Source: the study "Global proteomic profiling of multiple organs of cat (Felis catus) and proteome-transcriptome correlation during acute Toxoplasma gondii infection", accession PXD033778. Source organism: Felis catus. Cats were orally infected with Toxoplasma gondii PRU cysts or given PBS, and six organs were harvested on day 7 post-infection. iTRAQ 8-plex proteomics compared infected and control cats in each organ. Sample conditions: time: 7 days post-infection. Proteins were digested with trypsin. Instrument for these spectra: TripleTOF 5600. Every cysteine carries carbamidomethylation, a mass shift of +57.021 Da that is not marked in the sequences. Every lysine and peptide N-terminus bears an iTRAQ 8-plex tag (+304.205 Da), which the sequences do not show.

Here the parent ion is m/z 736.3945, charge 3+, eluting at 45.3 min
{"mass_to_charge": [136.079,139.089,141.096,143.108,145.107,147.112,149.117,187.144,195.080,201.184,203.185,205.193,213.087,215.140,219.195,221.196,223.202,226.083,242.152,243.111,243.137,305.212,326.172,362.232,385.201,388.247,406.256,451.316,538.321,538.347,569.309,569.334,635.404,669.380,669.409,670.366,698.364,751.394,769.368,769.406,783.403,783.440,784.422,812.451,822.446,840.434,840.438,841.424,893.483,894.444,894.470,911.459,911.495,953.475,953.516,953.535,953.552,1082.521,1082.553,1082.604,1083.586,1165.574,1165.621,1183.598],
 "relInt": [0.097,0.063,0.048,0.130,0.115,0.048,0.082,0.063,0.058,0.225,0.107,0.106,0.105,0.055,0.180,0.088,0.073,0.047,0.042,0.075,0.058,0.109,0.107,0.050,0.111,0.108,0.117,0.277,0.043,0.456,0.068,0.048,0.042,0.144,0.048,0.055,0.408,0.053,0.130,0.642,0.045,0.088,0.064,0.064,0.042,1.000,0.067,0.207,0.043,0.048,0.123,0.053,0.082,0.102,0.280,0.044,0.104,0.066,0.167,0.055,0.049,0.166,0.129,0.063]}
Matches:
1) TYEAALETIQNMSK | confident, 99%
Calculated monoisotopic mass: 2206.1765 Da | Precursor mass error: -6.7 ppm | Share of listed intensity explained: 43% | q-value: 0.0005 | Source protein: PCI domain-containing protein (PSMD11, A0ABI7XZ17) | Precursor neutral mass: 2206.162 Da | Stretches of unproven order: none
Peak labels: 769.406: b4, 538.347: y2, 698.364: b3, 953.516: b6, 451.316: y1, 1082.553: b7, 669.380: y3, 1165.621: b8-H2O, 894.470: y5-NH3, 406.256: b1, 305.212: cleaved tag, 136.079: imm. Y, 783.440: y4, 911.495: y5, 840.438: b5, 1183.598: b8, 670.366: a3, 751.394: b4-H2O, 569.334: b2, 893.483: y5-H2O, 822.446: b5-H2O